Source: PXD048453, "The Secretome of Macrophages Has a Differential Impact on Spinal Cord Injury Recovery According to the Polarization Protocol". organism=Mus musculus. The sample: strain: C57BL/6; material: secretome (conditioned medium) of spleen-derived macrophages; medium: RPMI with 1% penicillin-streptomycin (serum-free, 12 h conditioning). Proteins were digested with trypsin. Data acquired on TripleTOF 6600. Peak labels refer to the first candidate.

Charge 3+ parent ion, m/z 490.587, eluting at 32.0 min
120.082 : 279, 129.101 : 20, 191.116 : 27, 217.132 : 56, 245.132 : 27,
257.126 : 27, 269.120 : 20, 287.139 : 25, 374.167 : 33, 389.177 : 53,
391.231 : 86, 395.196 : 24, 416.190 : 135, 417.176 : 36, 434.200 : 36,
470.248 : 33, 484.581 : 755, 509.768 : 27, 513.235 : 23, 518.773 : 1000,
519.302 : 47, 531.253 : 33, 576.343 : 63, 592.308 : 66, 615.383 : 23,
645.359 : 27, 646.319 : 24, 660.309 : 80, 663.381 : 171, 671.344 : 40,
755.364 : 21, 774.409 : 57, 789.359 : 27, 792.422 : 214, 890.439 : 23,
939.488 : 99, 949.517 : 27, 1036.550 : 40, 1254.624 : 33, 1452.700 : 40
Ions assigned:
391.231 y3 +PFK
576.343 y5 +GK
663.381 y6 +S
792.422 y7 +E
939.488 y8 +F
470.248 y8^2+
1036.550 y9 +P
518.773 y9^2+
592.308 y10^2+ +F
1254.624 y11 +A
671.344 y12^2+ +S
287.139 b3 +QSA
434.200 b4 +F
531.253 b5 +P
129.101 y1-H2O
645.359 y6-H2O
774.409 y7-H2O
509.768 y9-H2O^2+
269.120 b3-H2O
416.190 b4-H2O
417.176 b4-NH3
513.235 b5-H2O
660.309 b6-H2O
789.359 b7-H2O
484.581 parent-H2O^3+
374.167 internal-PFE
646.319 internal-PFESGK
120.082 Imm-F
Peptide call: QSAFPFESGKPFK (prob. 99%)
Molecular formula: C70H100N16O19; Calculated monoisotopic mass: 1468.7351 Da; Backbone bonds with an ion: 9 of 12; Protein: Galectin-3 (Lgals3, P16110); Precursor neutral mass: 1468.739 Da; Order not shown by the fragments: G9-K10, P11-K13